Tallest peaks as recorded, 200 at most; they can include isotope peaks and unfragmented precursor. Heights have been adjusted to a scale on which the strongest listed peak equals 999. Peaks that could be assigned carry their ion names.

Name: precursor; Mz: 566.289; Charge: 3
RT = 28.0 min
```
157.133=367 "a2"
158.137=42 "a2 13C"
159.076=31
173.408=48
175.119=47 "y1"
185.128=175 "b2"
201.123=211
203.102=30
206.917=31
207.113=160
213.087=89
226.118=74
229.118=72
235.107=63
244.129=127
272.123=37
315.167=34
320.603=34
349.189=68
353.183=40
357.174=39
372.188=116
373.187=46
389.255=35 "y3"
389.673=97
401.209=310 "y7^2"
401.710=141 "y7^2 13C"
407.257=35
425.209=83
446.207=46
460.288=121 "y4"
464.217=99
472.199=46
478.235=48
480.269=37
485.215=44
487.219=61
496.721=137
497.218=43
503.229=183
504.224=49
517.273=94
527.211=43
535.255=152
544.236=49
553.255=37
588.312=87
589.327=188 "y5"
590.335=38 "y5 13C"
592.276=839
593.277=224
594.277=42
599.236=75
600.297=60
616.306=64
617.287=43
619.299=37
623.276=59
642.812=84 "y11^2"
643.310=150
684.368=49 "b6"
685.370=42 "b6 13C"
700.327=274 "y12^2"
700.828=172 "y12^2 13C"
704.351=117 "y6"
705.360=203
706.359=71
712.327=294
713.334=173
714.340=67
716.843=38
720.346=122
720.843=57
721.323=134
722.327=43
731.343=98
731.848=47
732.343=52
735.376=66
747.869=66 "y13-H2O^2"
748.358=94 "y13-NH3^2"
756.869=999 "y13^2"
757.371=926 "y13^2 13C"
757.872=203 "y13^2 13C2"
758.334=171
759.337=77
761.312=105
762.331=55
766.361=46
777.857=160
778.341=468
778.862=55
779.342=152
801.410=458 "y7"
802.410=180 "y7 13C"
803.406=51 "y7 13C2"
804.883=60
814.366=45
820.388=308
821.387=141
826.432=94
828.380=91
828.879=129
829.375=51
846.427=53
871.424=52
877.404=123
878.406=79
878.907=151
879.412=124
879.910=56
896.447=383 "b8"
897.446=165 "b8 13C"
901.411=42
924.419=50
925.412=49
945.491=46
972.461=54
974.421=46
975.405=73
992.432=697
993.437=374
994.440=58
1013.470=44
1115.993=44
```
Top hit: ALLDRN(deam)PDPDEATIR
Reliability: 99%
Modified residues: deamidation on N6
Theoretical neutral mass: 1695.8428 Da
Explained intensity: 36%
Bond coverage: 10 of 14
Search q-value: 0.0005
Order taken from the database: A1-L2, R5-N6, P7-D8, T13-I14

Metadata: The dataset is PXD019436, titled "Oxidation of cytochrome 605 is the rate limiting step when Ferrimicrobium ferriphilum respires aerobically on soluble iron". Sample origin: Ferrimicrobium acidiphilum DSM 19497. The sample: strain: DSM 19497; material: cells. The protease used was trypsin. Note that the data were acquired on Orbitrap Fusion with HCD fragmentation.